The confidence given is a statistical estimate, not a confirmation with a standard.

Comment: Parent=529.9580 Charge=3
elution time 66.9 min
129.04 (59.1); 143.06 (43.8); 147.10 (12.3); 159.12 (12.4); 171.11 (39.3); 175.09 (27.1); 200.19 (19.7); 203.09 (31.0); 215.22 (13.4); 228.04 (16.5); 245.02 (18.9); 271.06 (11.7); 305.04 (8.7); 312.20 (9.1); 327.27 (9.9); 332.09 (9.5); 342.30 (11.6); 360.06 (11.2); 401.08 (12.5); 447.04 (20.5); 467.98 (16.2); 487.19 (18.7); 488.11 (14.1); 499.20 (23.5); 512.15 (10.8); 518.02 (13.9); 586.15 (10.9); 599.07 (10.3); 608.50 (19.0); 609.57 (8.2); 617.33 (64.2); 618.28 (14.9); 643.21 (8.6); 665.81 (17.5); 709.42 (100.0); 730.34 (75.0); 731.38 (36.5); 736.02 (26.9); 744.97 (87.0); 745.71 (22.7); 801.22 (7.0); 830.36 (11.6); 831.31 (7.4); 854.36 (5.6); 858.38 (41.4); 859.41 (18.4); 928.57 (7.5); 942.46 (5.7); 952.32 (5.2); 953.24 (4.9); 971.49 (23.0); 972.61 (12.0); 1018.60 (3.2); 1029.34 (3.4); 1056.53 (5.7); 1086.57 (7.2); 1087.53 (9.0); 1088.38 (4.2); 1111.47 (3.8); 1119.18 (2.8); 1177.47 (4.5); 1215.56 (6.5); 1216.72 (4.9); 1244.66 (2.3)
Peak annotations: 175.09 (y1), 617.33 (y5), 1086.57 (y9), 1215.56 (y10), 608.50 (y10²⁺), 665.81 (y11²⁺), 709.42 (y12²⁺), 744.97 (y13²⁺), 171.11 (b2), 858.38 (b8), 971.49 (b9), 271.06 (y2-NH3), 736.02 (y13-H2O²⁺), 143.06 (a2), 730.34 (b7 or y6), 618.28 (y5+i), 859.41 (b8+i), 972.61 (b9+i), 1216.72 (y10+i)
Sequence: VASDEDLKLSELLR
ID confidence: 99%
Formula: C68H118N18O25 | Monoisotopic mass: 1586.8516 Da | Mass error: +0.4 ppm | Explained intensity: 53% | Backbone bonds with an ion: 8 of 13 | Taxon: Xenopus laevis

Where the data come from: Taxonomy: Xenopus laevis. Recorded for this sample: material: egg extract; extract: biotinylated H3.3 N-terminal tail peptide pull-down, streptavidin beads. Proteins were cut into peptides with trypsin. Which instrument and fragmentation? Orbitrap Fusion and HCD. MS2 resolution: low (0.5 m/z tolerance).